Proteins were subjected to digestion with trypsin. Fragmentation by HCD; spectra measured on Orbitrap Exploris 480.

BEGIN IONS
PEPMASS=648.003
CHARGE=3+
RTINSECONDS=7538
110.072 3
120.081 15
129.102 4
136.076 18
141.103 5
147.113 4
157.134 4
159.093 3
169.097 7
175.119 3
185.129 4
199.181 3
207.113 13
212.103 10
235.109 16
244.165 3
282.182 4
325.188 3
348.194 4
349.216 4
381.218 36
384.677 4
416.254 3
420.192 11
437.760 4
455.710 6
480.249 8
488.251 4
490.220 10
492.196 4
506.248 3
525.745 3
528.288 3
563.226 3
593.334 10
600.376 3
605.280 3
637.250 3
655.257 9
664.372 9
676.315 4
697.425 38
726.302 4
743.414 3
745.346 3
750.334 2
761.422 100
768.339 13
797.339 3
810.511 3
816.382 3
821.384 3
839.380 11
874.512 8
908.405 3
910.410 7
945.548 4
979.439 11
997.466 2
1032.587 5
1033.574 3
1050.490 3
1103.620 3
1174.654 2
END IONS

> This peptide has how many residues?
It has 19 residues.

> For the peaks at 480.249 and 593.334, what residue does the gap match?
The step is 113.085; leucine or isoleucine (L/I) has residue mass 113.084 and matches it.

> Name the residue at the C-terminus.
Lysine, symbol K.

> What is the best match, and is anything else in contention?
- YAIC[Methylthio]SALAASALPALVM[Oxidation]SK - near certain, 99%

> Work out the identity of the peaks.
- 129.10: y1-H2O
- 136.08: Y immonium
- 141.10: internal PA-CO
- 147.11: y1
- 157.13: internal AI-CO
- 169.10: internal PA
- 185.13: internal AI
- 207.11: a2
- 235.11: b2
- 282.18: internal ALP
- 348.19: b3
- 349.22: y7-CH4SO^2
- 381.22: y7^2
- 416.25: y4-CH4SO
- 437.76: y8^2
- 480.25: y4
- 528.29: internal PALVM[Oxidation]
- 593.33: y5
- 600.38: y6-CH4SO
- 637.25: b6-H2O
- 655.26: b6
- 664.37: y6
- 697.43: y7-CH4SO
- 743.41: y7-H2O
- 750.33: b7-H2O
- 761.42: y7
- 768.34: b7
- 810.51: y8-CH4SO
- 821.38: b8-H2O
- 839.38: b8
- 874.51: y8
- 910.41: b9
- 945.55: y9
- 979.44: b10-H2O
- 997.47: b10
- 1032.59: y10
- 1050.49: b11-H2O
- 1103.62: y11
- 1174.65: y12

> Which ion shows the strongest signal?
The peak at m/z 761.422 is y7: the last 7 residues (PALVMSK), charge 1+.